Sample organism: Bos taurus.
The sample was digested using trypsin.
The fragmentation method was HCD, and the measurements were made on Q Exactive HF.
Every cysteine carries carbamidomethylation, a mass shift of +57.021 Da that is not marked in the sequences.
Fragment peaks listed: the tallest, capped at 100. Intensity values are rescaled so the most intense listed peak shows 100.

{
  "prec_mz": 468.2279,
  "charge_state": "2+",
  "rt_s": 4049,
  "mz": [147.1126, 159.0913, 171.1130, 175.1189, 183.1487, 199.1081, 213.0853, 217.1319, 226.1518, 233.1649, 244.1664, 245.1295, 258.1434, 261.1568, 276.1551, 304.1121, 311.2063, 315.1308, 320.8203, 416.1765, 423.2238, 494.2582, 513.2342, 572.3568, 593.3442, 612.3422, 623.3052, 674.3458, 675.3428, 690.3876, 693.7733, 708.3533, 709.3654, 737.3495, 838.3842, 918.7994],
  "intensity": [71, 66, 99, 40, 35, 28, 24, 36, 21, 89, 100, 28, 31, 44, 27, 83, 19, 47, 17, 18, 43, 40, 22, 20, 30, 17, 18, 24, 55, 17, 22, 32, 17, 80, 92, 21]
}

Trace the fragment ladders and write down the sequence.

The precursor ion at m/z 468.2279 carries charge 2+, so its neutral mass is 934.441 Da.

y series read C-terminus first; origin at water plus a proton (19.018):
y1 147.1126: +128.0948 = K
y2 276.1551: +129.0425 = E
y3 423.2238: +147.0687 = F
y4 494.2582: +71.0344 = A
y5 623.3052: +129.0470 = E
y6 737.3495: +114.0443 = N
y7 838.3842: +101.0347 = T
MH+ - last y ion: 97.06 = P

b fragments, read from the N-terminus, starting with one proton (1.007):
b2 199.1081: +198.1008 = possibly P + T (order not shown)
b? 513.2342: +314.1261 = possibly Q + W (order not shown)
Subtracting water and the last b ion from MH+: 404.20 = an unread stretch

The matching peptide is PTNEAFEK; 934.440 Da is its calculated mass.

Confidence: 99%
Assignments:
147.1126,y1
276.1551,y2
423.2238,y3
494.2582,y4
623.3052,y5
737.3495,y6
838.3842,y7
199.1081,b2
513.2342,b5
258.1434,y2-H2O
171.1130,a2
315.1308,internal-NEA
416.1765,internal-TNEA